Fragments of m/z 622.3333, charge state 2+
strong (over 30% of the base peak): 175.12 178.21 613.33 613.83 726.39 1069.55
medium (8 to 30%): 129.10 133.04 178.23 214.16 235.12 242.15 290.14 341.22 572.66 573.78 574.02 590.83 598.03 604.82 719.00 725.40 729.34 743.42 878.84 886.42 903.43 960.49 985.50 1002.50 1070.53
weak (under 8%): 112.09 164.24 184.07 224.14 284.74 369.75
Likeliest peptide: QLVC[+57.0215]PVTRDR
Estimated probability: 0.99
Lower-ranked matches: none close
PTMs: carbamidomethylation on C4
Elemental formula: C51H90N18O16S
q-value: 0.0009
Precursor neutral mass: 1242.652 Da
Stretches of unproven order: Q1-L2, P5-R8
Peak assignments:
  112.09 R-NH3 immonium
  133.04 C(cam) immonium
  175.12 y1
  214.16 a2
  224.14 b2-H2O
  242.15 b2
  290.14 y2
  341.22 b3
  613.33 precursor-H2O 2+
  613.83 precursor-NH3 2+
  725.40 y6-H2O
  726.39 y6-NH3
  743.42 y6
  886.42 y7-NH3
  903.43 y7
  985.50 y8-NH3
  1002.50 y8
  1069.55 b9

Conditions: Source species: Macaca mulatta. Experimental condition: material: depleted plasma; health: cortical injury of primary motor cortex; time: 14 days after injury (before second infusion). Enzyme used for proteolysis: trypsin. Tandem mass spectra were obtained on Orbitrap Fusion Lumos by means of HCD fragmentation.